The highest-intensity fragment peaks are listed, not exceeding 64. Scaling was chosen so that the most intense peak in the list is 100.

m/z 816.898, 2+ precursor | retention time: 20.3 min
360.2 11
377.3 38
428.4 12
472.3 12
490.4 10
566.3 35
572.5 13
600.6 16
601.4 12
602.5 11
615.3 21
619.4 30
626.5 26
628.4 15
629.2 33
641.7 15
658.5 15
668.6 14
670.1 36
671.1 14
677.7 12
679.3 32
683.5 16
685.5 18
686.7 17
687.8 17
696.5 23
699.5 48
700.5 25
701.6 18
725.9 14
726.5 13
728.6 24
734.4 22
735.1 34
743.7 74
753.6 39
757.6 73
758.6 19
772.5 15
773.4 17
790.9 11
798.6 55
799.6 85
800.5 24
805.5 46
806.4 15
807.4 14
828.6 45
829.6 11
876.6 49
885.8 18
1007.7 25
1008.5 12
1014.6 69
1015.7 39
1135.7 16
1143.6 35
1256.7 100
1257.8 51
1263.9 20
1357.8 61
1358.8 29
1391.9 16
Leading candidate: LQQKQMAGEEITQE, 99%
Modifications: none
Calculated mass: 1631.7825 Da
Explained intensity: 53%
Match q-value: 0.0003
Protein: UPF0342 protein YheA (yheA, O07542)
Position in protein: 52-65
Explained peaks: 360.2 = y(3)-NH3, 377.3 = y(3), 472.3 = y(4)-H2O, 490.4 = y(4), 572.5 = b(10)++, 619.4 = y(5), 626.5 = b(5), 696.5 = y(12)++, 743.7 = b(13)++, 757.6 = b(6), 758.6 = b(6) iso1, 805.5 = y(7), 806.4 = y(7) iso1, 828.6 = b(7), 829.6 = b(7) iso1, 876.6 = y(8), 1007.7 = y(9), 1008.5 = y(9) iso1, 1014.6 = b(9), 1015.7 = b(9) iso1, 1135.7 = y(10), 1143.6 = b(10), 1256.7 = b(11), 1257.8 = b(11) iso1, 1357.8 = b(12), 1358.8 = b(12) iso1, 1391.9 = y(12)

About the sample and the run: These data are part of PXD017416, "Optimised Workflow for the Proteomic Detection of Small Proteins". Taxon: Bacillus subtilis subsp. subtilis str. 168. Sample conditions: strain: 168 trp+; material: cells (intracellular proteins); extract: Arg-C digest; method: LTQ Orbitrap Elite, CID. Fragmentation method: CID. MS2 resolution: low (0.5 m/z tolerance).